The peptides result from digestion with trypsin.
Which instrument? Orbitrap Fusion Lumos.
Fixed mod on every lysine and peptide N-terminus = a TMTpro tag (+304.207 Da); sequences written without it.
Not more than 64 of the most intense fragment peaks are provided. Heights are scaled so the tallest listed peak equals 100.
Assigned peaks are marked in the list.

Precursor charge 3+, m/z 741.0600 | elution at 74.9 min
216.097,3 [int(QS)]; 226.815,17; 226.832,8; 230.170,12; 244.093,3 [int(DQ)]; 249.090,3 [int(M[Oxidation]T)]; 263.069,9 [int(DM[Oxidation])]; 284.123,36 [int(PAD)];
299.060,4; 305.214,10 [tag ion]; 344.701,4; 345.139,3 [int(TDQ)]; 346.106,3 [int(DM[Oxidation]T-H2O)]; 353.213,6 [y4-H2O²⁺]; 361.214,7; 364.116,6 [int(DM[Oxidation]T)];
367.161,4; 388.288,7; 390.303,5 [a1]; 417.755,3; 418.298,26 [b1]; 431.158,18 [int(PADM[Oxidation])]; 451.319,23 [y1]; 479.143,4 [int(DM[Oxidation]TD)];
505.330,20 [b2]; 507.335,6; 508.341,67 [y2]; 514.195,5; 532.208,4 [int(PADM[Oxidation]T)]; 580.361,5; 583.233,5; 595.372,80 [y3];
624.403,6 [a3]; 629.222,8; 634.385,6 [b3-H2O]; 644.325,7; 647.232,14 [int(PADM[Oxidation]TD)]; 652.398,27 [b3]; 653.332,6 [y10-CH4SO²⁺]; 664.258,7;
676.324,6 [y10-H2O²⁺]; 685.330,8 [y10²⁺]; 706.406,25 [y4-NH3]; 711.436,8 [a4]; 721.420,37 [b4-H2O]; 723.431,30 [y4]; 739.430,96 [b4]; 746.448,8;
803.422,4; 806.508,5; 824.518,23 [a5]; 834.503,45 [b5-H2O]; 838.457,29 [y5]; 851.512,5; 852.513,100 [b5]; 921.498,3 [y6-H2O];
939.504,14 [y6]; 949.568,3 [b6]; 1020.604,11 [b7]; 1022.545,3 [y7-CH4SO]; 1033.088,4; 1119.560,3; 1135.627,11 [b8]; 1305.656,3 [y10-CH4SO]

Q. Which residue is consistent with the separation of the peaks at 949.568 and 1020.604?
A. Observed 71.036, residue mass 71.037, matched to alanine (A).

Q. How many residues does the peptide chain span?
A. It has 15 residues.

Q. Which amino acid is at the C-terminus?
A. K = lysine.

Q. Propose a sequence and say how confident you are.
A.
#1 LSFSLPADM[Oxidation]TDQSGK (0.99)

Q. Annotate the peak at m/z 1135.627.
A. The signal at m/z 1135.627 corresponds to b8, namely the first 8 residues (LSFSLPAD), charge 1+.

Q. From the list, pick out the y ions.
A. y1, y2, y3, y4, y5, y6 and y10.

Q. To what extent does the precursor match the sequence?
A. Computed m/z 741.0604, giving -0.5 ppm error.

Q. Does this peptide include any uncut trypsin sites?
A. No site was missed.